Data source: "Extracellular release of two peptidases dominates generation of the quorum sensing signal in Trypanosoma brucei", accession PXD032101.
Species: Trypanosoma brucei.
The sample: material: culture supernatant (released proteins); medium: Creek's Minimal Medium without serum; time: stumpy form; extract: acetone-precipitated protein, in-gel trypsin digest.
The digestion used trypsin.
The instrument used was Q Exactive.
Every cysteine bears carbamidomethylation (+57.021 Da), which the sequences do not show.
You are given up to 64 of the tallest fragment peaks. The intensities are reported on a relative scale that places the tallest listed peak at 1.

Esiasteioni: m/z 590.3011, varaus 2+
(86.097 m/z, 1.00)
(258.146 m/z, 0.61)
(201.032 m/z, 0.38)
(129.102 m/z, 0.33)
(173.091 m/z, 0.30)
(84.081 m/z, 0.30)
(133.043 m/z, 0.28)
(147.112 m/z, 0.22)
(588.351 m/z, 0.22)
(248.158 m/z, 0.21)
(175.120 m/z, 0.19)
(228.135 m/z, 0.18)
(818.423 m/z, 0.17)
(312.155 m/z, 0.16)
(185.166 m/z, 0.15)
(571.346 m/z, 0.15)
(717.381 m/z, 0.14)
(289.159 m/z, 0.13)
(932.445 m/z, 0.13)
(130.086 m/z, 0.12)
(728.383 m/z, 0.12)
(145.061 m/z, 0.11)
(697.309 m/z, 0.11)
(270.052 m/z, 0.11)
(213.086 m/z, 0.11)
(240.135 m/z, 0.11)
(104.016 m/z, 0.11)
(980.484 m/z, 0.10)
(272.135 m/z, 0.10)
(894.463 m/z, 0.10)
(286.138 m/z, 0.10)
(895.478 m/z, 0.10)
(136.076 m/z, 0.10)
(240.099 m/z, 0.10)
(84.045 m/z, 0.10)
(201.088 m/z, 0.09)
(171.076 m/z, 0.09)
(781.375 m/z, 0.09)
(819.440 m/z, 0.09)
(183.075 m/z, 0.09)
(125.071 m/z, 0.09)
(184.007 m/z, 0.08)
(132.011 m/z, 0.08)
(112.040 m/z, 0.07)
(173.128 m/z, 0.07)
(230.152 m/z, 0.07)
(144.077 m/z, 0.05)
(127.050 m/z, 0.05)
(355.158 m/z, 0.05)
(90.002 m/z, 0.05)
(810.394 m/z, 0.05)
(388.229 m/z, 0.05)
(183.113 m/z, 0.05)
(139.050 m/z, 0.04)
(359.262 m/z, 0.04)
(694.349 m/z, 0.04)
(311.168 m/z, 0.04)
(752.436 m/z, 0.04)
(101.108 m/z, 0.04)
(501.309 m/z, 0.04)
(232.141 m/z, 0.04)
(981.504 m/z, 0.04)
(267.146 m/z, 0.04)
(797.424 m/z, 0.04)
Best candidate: unknown
Precursor neutral mass: 1178.588 Da